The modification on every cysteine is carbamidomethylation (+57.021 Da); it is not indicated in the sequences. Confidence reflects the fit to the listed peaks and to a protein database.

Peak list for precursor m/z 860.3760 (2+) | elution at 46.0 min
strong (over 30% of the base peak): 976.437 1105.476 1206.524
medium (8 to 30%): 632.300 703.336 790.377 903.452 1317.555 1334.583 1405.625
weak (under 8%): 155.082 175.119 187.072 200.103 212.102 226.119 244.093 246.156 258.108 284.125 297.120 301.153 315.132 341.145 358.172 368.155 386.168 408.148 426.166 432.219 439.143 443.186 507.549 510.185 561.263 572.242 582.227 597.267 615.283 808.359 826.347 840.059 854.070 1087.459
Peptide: GAADAQTEDASAAEADAR
Est. probability: 99%
Modified residues: none
Theoretical neutral mass: 1718.7343 Da
Intensity explained: 86%
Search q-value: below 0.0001
Species: Toxoplasma gondii
Order not fixed by the main ion series: G1-A3, D9-A10, A15-D16
Peak annotations: y1 = 175.119; internal AD = 187.072; b3 = 200.103; y2 = 246.156; internal AAD = 258.108; b4-H2O = 297.120; internal AQT = 301.153; b4 = 315.132; a5 = 358.172; b5-H2O = 368.155; b5 = 386.168; y4 = 432.219; y5 = 561.263; b7-H2O = 597.267; y6 = 632.300; y7 = 703.336; y8 = 790.377; y10 = 976.437; y11-H2O = 1087.459; y11 = 1105.476; y12 = 1206.524; y13-NH3 = 1317.555; y13 = 1334.583; y14 = 1405.625

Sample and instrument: Species listed for the study: Homo sapiens and Toxoplasma gondii RH. Recorded for this sample: strain: RH AP2XII-1 mAID / AP2XI-2 mAID; material: infected human foreskin fibroblast cells; genotype: AP2XII-1 and AP2XI-2 conditional double knockdown (auxin-inducible degron); treatment: indole-3-acetic acid (AP2 depletion); time: 48 h; medium: DMEM with 10% fetal bovine serum. Peptides were generated by digestion with trypsin. Analysis was carried out on Q Exactive HF.